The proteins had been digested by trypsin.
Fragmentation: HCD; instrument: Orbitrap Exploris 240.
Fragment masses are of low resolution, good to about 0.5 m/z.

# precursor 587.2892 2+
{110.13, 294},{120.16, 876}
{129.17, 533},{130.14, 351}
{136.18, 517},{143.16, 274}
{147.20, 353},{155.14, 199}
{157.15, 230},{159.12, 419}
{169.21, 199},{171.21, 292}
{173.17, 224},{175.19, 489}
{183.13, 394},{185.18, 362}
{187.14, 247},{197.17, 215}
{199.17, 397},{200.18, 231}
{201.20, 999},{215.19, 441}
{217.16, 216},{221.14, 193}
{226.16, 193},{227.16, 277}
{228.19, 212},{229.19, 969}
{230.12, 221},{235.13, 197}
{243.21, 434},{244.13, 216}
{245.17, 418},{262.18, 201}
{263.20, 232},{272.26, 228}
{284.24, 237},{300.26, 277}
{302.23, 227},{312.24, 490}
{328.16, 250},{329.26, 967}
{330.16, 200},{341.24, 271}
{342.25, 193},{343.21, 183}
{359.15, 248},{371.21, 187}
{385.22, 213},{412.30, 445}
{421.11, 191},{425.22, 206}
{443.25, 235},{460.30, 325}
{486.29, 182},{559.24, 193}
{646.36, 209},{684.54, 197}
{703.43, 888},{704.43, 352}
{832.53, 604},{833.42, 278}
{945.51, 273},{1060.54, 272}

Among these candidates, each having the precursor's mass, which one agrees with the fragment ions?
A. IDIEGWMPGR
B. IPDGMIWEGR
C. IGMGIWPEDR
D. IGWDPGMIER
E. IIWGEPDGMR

Answer: A

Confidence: 99%
What each peak is:
175.19 y1
329.26 y3
460.30 y4
646.36 y5
703.43 y6
832.53 y7
945.51 y8
1060.54 y9
229.19 b2
342.25 b3
157.15 y1-H2O
215.19 y2-NH3
312.24 y3-NH3
201.20 a2
443.25 y4-NH3 or a4
159.12 Imm-W
704.43 y6+i
833.42 y7+i